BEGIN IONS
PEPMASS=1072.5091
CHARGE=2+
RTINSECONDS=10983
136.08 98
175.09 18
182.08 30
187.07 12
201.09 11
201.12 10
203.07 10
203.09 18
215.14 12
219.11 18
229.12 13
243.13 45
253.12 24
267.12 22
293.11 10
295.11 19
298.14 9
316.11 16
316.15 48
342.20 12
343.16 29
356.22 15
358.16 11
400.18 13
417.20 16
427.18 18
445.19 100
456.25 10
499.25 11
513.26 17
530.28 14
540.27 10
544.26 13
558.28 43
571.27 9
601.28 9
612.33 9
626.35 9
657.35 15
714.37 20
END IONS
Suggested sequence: SDIEIVGINDLLDAEYMAY
Confidence: probable
Modifications: none
Chemical formula: C95H146N20O34S
Calculated monoisotopic mass: 2143.0031 Da
Error: +0.3 ppm
Bond coverage: 8 of 18
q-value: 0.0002
Observed mass: 2143.004 Da
Order not shown by the fragments: S1-D2, I8-M17
Explained peaks: imm(Y) 136.08; internal MA-CO 175.09; y1 182.08; internal DA 187.07; internal AE 201.09; internal DI-CO 201.12; b2 203.07; internal MA 203.09; internal IE-CO 215.14; internal DI 229.12; internal IE 243.13; y2 253.12; internal YM-CO 267.12; internal EY 293.11; internal YM 295.11; b3-H2O 298.14; internal DAE 316.11; b3 316.15; internal EIV 342.20; internal IND 343.16; internal IEI 356.22; internal DIE 358.16; internal GIND 400.18; a4 417.20; b4-H2O 427.18; b4 445.19; internal INDL 456.25; a5 530.28; b5-H2O 540.27; b5 558.28; b6 657.35; b7 714.37

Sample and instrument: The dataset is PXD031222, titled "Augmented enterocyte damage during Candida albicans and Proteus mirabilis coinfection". The study covers Candida albicans and Proteus mirabilis HI4320. Sample conditions: strain: HI4320; medium: KBM cell culture medium; treatment: none (unconditioned medium); time: 5 h. The sample was digested using trypsin. What were the spectra measured on? Q Exactive HF.